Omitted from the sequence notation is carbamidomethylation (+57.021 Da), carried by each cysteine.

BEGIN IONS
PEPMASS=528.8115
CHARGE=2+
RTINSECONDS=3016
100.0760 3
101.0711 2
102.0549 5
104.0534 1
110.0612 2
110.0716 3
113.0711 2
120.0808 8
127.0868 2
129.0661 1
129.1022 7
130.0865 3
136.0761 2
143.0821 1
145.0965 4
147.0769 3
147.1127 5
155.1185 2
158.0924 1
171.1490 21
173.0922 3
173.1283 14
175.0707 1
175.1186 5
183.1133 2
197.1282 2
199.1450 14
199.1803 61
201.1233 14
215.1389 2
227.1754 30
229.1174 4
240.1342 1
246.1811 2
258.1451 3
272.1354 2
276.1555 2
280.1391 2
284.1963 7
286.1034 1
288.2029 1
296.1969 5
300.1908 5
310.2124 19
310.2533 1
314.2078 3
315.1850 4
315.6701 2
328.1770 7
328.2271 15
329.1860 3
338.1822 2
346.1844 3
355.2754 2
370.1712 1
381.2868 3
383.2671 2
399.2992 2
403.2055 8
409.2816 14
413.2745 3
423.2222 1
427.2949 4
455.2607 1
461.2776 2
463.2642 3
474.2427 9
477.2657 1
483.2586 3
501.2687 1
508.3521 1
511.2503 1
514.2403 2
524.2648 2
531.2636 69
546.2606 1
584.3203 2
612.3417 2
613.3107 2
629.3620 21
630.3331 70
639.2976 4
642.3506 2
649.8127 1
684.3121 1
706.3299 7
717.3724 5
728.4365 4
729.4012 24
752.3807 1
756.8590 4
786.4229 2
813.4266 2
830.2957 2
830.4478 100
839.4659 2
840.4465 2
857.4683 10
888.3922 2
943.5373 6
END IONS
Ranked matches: {"IITVVGAGGNR": "99%"}
Molecular formula: C45H81N15O14
Calculated mass: 1055.6087 Da
Mass error: -0.3 ppm
Backbone bonds with an ion: 9 of 10
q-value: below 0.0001
Peak labels: 830.45 y9; 630.33 y7; 531.26 y6; 199.18 a2; 227.18 b2; 729.40 y8; 171.15 int(VV-CO); 310.21 b3-H2O; 328.23 b3; 173.13 int(TV-CO); 201.12 int(TV); 199.15 int(VV); 409.28 b4-H2O; 474.24 y5; 403.21 y4; 943.54 y10; 175.12 y1; 300.19 int(TVV); 296.20 int(ITV-H2O); 427.29 b4; 413.27 int(ITVV); 463.26 y10-H2O++; 346.18 y3; 314.21 int(ITV); 514.24 y6-NH3; 613.31 y7-NH3; 399.30 a4; 215.14 int(IT); 315.67 y7++; 183.11 int(TV-H2O); 197.13 int(IT-H2O); 813.43 y9-NH3; 101.07 int(GA-CO); 272.14 y2-NH3; 508.35 b5-H2O; 129.07 int(GA); 158.09 y1-NH3

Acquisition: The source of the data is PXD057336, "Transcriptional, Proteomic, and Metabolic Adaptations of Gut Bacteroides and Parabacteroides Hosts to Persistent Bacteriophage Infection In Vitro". Enzyme: trypsin. The mass spectrometer used was Orbitrap Exploris 480, with HCD as the fragmentation method.